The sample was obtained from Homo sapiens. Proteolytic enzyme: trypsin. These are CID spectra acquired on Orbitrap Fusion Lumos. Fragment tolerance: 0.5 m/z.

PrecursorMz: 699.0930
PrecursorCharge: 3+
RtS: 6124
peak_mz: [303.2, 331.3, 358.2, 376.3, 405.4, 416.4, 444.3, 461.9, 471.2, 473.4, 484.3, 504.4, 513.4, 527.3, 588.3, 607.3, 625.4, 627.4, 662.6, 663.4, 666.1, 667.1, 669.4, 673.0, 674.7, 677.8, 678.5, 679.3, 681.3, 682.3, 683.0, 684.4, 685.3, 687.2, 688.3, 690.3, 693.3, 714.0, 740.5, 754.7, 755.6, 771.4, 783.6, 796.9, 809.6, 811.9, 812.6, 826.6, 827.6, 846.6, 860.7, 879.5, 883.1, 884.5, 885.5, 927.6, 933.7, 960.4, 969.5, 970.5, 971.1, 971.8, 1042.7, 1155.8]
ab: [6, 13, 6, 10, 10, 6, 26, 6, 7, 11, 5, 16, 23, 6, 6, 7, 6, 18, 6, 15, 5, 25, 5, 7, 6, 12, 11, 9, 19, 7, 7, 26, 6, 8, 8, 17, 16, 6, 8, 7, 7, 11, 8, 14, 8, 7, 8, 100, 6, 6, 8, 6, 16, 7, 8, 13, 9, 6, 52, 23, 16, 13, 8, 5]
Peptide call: [TMT6plex]-TLPQASLLASTGPRPK[TMT6plex] - 99%
Elemental formula: C88[13C]8H165N23[15N]2O26
Calculated mass: 2094.2567 Da
Share of listed intensity explained: 37%
Bonds covered: 11 of 15
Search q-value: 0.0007
Observed mass: 2094.257 Da
Order not fixed by the main ion series: P3-Q4, S6-L7, G12-R14
Ion assignments:
ion	m/z
y1	376.3
y2	473.4
y5	783.6
y6	884.5
y7	971.8
y8	1042.7
y9	1155.8
y11^2	678.5
y12^2	714.0
y14^2	826.6
y15^2	883.1
b1	331.3
b2	444.3
b4	669.4
b5	740.5
b15^2	860.7
b6-H2O	809.6
a1	303.2
a2	416.4
precursor-H2O^3	693.3